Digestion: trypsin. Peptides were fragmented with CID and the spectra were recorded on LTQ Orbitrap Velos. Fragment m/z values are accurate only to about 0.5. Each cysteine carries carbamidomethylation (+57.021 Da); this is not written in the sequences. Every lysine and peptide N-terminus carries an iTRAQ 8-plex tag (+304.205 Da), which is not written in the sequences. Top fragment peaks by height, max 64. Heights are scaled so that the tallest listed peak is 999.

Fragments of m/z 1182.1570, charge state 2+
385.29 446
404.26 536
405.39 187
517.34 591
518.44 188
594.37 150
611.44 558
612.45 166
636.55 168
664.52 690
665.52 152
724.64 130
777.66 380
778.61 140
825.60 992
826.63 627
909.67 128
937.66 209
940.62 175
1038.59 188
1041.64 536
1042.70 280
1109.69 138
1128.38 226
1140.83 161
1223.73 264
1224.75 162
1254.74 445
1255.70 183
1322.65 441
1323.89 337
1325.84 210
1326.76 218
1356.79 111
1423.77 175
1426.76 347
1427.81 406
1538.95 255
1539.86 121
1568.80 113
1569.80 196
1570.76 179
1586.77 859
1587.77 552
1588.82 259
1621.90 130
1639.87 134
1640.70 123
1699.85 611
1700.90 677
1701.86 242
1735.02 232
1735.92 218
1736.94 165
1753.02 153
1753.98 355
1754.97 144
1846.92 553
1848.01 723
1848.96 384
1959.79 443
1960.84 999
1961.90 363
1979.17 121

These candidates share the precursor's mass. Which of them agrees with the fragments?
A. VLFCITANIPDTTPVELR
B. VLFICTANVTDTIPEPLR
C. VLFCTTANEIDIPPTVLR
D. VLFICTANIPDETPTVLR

Option B, VLFICTANVTDTIPEPLR. The counts of b and y ions that match are 16 for A, 28 for B, 8 for C and 16 for D.

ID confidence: probable, 90%
What each peak is: 385.29 [y3], 611.44 [y5], 724.64 [y6], 825.60 [y7], 940.62 [y8], 1041.64 [y9], 1140.83 [y10], 1254.74 [y11], 1325.84 [y12], 1426.76 [y13], 1586.77 [y14], 1699.85 [y15], 1846.92 [y16], 1959.79 [y17], 404.26 [b1], 517.34 [b2], 664.52 [b3], 777.66 [b4], 937.66 [b5], 1038.59 [b6], 1109.69 [b7], 1223.73 [b8], 1322.65 [b9], 1423.77 [b10], 1538.95 [b11], 1639.87 [b12], 1753.02 [b13], 1979.17 [b15], 594.37 [y5-NH3], 1568.80 [y14-H2O], 1569.80 [y14-NH3], 1621.90 [b12-H2O], 1735.02 [b13-H2O], 636.55 [a3], 909.67 [a5], 405.39 [b1 13C], 518.44 [b2 13C], 612.45 [y5 13C], 665.52 [b3 13C], 778.61 [b4 13C], 826.63 [y7 13C], 1042.70 [y9 13C], 1224.75 [b8 13C], 1255.70 [y11 13C], 1326.76 [y12 13C], 1539.86 [b11 13C], 1570.76 [y14-NH3 13C], 1587.77 [y14 13C], 1640.70 [b12 13C], 1700.90 [y15 13C], 1848.01 [y16 13C]